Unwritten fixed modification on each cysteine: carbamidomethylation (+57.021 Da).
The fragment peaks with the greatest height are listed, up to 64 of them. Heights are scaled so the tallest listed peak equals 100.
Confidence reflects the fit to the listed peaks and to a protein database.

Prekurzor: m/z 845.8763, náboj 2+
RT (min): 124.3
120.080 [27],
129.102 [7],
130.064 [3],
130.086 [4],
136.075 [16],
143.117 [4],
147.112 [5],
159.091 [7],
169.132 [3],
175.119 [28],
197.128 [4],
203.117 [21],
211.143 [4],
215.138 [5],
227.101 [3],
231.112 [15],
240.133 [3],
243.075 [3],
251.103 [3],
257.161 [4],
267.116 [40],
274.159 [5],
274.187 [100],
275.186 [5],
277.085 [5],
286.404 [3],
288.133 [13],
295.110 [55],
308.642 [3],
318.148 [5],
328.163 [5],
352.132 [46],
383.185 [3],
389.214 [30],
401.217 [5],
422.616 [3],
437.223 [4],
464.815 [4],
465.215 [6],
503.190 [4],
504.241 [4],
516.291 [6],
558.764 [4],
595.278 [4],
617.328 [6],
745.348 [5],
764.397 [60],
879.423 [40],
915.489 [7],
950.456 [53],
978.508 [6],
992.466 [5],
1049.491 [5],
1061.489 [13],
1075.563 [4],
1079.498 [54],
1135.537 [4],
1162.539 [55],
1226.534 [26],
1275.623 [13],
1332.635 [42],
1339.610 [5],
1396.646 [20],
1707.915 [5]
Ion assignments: imm F 120.080, y1 175.119, b2-CH4SO 231.112, y2-NH3 257.161, a2 267.116, y2 274.187, int. M(+15.99)E 277.085, b3-CH4SO 288.133, b2 295.110, int. GLM(+15.99) 318.148, b3 352.132, y3 389.214, b4-CH4SO 401.217, a4 437.223, b4 465.215, y4 504.241, y5 617.328, y6 764.397, y7 879.423, y8 950.456, y9-H2O 1061.489, y9 1079.498, y10-CH4SO 1162.539, y10 1226.534, y11-CH4SO 1275.623, y12-CH4SO 1332.635, y11 1339.610, y12 1396.646
Top candidate: M(+15.99)FGLM(+15.99)EADFLDDVR (confidence 0.99)
Elemental formula: C73H111N17O25S2; Intensity explained: 81%; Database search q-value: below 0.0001; Species: Mytilus edulis

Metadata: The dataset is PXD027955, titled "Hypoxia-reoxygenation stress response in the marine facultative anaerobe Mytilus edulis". The biological material was derived from Mytilus edulis. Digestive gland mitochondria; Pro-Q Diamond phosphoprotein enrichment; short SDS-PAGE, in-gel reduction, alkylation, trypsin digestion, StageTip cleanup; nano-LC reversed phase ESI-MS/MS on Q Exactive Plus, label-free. Sample details: material: digestive gland mitochondria; extract: phosphoprotein enrichment; treatment: normoxic control. Enzyme: trypsin.